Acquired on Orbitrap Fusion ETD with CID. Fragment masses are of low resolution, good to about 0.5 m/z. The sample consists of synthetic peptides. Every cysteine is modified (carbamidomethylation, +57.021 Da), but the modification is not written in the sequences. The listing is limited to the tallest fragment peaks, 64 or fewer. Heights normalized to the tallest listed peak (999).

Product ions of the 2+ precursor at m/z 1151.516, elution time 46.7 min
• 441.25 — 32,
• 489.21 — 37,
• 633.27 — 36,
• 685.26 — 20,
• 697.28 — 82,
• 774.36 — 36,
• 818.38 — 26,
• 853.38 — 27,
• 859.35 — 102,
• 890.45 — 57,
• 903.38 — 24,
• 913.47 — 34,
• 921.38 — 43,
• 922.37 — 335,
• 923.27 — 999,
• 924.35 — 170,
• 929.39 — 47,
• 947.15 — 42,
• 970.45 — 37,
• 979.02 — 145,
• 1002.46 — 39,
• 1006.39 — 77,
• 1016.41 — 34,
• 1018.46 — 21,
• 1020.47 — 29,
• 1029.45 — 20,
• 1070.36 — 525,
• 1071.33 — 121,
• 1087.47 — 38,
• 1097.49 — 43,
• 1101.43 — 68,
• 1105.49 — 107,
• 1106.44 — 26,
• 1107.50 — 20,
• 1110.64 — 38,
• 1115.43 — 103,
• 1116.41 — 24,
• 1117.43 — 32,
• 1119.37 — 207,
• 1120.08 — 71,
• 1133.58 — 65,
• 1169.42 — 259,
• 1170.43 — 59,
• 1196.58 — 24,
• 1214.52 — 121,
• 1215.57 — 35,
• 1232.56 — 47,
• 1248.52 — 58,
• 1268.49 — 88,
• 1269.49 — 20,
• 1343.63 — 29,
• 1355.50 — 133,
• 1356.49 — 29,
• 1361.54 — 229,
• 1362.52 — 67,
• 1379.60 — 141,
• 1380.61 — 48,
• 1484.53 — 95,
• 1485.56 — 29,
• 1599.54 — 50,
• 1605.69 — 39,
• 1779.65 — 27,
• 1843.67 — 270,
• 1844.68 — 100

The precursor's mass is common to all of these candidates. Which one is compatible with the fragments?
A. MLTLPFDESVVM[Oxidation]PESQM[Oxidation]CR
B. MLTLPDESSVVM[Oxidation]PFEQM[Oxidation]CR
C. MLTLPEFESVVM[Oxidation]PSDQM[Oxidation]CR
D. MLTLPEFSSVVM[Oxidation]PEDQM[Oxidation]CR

A

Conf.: near certain
Fragment assignments:
441.25 b4-H2O
685.26 b6-H2O
697.28 y5
818.38 b7
922.37 y15 2+
923.27 y7
924.35 y7 13C
929.39 b8-H2O
979.02 y16 2+
1006.39 a9
1016.41 b9-H2O
1029.45 y17 2+
1070.36 y8
1071.33 y8 13C
1105.49 a10
1115.43 b10-H2O
1116.41 b10-H2O 13C
1133.58 b10
1169.42 y9
1170.43 y9 13C
1214.52 b11-H2O
1232.56 b11
1268.49 y10
1269.49 y10 13C
1355.50 y11
1356.49 y11 13C
1361.54 b12-H2O
1362.52 b12-H2O 13C
1379.60 b12
1380.61 b12 13C
1484.53 y12
1485.56 y12 13C
1599.54 y13
1605.69 b14
1843.67 y15
1844.68 y15 13C